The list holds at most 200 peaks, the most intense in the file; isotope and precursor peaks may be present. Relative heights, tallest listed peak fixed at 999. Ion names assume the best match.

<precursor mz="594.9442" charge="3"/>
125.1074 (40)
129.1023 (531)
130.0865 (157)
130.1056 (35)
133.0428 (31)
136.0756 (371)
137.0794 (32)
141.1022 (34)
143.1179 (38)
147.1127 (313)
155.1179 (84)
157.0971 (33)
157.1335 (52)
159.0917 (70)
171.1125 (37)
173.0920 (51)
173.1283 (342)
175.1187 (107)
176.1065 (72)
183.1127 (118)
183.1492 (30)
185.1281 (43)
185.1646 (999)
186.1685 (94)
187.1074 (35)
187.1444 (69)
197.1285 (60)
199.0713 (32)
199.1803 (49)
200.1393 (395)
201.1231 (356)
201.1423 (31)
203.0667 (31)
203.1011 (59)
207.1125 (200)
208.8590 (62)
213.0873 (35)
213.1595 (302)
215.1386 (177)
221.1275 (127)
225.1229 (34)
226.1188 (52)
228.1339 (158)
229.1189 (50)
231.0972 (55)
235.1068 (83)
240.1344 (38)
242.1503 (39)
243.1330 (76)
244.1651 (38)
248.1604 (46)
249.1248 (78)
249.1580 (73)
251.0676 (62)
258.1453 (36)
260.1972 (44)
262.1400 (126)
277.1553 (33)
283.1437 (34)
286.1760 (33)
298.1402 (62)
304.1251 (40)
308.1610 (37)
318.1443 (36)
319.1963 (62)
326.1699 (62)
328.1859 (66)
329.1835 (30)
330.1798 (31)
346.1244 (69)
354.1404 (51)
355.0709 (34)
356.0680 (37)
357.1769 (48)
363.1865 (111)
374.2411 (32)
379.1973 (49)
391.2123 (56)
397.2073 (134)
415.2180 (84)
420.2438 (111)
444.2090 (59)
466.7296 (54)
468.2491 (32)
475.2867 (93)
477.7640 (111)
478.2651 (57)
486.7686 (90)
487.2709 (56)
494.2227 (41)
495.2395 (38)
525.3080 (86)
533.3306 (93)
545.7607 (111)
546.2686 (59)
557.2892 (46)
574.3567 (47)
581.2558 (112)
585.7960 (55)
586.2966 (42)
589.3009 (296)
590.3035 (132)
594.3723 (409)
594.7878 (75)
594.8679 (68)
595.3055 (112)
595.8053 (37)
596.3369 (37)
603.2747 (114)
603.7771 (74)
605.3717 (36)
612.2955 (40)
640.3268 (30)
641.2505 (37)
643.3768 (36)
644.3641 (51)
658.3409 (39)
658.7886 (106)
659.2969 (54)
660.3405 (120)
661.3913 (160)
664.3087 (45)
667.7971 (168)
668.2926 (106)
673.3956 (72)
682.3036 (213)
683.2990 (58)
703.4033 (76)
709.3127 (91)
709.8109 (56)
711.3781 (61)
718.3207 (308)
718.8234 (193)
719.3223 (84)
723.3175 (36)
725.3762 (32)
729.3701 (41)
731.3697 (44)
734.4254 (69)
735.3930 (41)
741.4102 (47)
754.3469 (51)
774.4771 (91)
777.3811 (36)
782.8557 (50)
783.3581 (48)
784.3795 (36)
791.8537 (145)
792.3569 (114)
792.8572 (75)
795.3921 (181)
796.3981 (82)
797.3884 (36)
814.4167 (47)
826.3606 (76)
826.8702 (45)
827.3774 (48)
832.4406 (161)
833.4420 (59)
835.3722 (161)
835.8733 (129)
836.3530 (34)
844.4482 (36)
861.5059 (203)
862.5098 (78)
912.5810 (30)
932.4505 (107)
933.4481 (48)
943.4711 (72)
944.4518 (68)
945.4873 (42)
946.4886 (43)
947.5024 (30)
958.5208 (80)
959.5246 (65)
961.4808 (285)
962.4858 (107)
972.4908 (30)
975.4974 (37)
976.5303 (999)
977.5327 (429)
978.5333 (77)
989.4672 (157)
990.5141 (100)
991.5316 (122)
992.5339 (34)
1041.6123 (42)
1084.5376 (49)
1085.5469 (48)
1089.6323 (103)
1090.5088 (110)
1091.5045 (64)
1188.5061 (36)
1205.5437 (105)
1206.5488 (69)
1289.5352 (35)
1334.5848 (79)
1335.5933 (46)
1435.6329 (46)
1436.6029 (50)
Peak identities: y1-H2O = 129.10 | y1-NH3 = 130.09 | y1-H2O isotope = 130.11 | y1 = 147.11 | y3-H2O++ = 173.09 | a2 = 173.13 | b2-H2O = 183.11 | b2 = 201.12 | y2 = 262.14 | b3-H2O = 330.18 | internal-TED = 346.12 | y3 = 363.19 | y8++ = 466.73 | y4 = 494.22 | y9++ = 495.24 | y10++ = 545.76 | y5 = 581.26 | y11++ = 603.27 | y11++ isotope = 603.78 | y12-H2O++ = 658.79 | y12++ = 667.80 | y12++ isotope = 668.29 | y6 = 682.30 | y13-H2O++ = 709.31 | y13-H2O++ isotope = 709.81 | y13++ = 718.32 | y13++ isotope = 718.82 | y13++ 2nd isotope = 719.32 | y7-H2O = 777.38 | y14-H2O++ = 782.86 | y14-H2O++ isotope = 783.36 | y14++ = 791.85 | y14++ isotope = 792.36 | y14++ 2nd isotope = 792.86 | y7 = 795.39 | y7 isotope = 796.40 | y15-H2O++ = 826.36 | y15++ = 835.37 | y15++ isotope = 835.87 | y8 = 932.45 | y8 isotope = 933.45 | y9 = 989.47 | y10 = 1090.51 | y10 isotope = 1091.50 | y11-NH3 = 1188.51 | y11 = 1205.54 | y11 isotope = 1206.55 | y12 = 1334.58 | y12 isotope = 1335.59 | y13 = 1435.63
Suggested sequence: LSFTEDTGHLTSMTDK (very high)
Bond coverage: 15 of 15
Neutral mass: 1781.811 Da
Residues the ladder does not order: none

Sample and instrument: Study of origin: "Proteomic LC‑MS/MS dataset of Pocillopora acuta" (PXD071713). The sample was obtained from Pocillopora acuta. Conditions of this sample: material: whole larvae (pool of 10); time: stage 4 settler. The proteins had been digested by trypsin. Run on Q Exactive HF, fragmented with HCD.